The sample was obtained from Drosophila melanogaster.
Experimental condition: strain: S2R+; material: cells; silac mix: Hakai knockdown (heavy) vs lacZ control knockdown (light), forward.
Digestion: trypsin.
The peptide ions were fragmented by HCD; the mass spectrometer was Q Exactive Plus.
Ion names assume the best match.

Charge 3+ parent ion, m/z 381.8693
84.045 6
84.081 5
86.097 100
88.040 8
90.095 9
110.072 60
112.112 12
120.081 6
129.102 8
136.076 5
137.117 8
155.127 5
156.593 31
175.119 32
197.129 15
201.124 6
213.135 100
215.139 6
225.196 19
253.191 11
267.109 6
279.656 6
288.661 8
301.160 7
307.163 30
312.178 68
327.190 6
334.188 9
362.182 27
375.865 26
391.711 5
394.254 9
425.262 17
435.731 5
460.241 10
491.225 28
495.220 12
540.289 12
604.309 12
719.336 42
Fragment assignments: 175.119 is y1; 312.178 is y2; 156.593 is y2++; 425.262 is y3; 213.135 is y3++; 540.289 is y4; 327.190 is y5++; 391.711 is y6++; 460.241 is y7++; 307.163 is y7+++; 362.182 is b3; 491.225 is b4; 604.309 is b5; 719.336 is b6; 84.045 is a1; 197.129 is a2; 334.188 is a3; 375.865 is parent-H2O+++; 267.109 is int(HE); 495.220 is int(HELD); 86.097 is imm. L/I; 88.040 is imm. D; 110.072 is imm. H
Candidate: [-17.0265]-QLHELDLHR
Estimated probability: 99%
Monoisotopic mass: 1142.5833 Da; Precursor error: +2.5 ppm; Matched intensity: 83%; Protein's organism: Drosophila melanogaster; Residues the ladder does not order: Q1-L2